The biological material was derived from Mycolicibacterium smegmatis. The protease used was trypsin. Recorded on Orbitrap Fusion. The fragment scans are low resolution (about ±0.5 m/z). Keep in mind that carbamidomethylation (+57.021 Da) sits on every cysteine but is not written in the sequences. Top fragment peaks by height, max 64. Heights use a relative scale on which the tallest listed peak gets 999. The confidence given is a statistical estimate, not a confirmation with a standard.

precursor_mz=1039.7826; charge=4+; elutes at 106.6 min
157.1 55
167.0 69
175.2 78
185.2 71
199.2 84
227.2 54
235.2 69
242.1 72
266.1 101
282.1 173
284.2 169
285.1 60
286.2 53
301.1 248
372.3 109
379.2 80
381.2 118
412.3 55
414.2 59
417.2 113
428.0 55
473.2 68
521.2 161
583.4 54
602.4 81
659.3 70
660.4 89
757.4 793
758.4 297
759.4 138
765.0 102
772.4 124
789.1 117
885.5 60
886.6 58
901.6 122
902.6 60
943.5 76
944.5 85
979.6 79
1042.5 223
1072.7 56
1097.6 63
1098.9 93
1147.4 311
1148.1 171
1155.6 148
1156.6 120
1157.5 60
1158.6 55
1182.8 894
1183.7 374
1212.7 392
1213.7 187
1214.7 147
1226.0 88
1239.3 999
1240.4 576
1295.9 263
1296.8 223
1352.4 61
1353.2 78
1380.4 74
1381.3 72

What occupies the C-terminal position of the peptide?
It is arginine (R).

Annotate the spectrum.
175.2 y(1) +R | 417.2 y(3) +LE | 660.4 y(6) +SGV | 757.4 y(7) +P | 379.2 y(7)(2+) | 943.5 y(9) +SV | 1155.6 y(11) +DP | 1212.7 y(12) +G | 301.1 b(2) +YH | 372.3 b(3) +A | 473.2 b(4) +T | 266.1 b(5)(2+) +G | 659.3 b(6) +E | 772.4 b(7) +L | 885.5 b(8) +L | 901.6 b(16)(2+) | 979.6 b(17)(2+) +R | 1147.4 b(20)(2+) +GYD | 1182.8 b(21)(2+) +A | 1239.3 b(22)(2+) +I | 1295.9 b(23)(2+) +L | 1352.4 b(24)(2+) +L | 157.1 y(1)-H2O | 944.5 a(9) or b(26)(3+) | 758.4 y(7) 13C | 1156.6 y(11) 13C | 1213.7 y(12) 13C

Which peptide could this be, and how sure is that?
YHATGELLSDETIEELRGYDAILLGAIGDPSVPSGVLER (99%)

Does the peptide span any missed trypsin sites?
Yes; the enzyme missed 1, after R17.

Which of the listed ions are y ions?
y1, y3, y6, y7, y9, y11 and y12.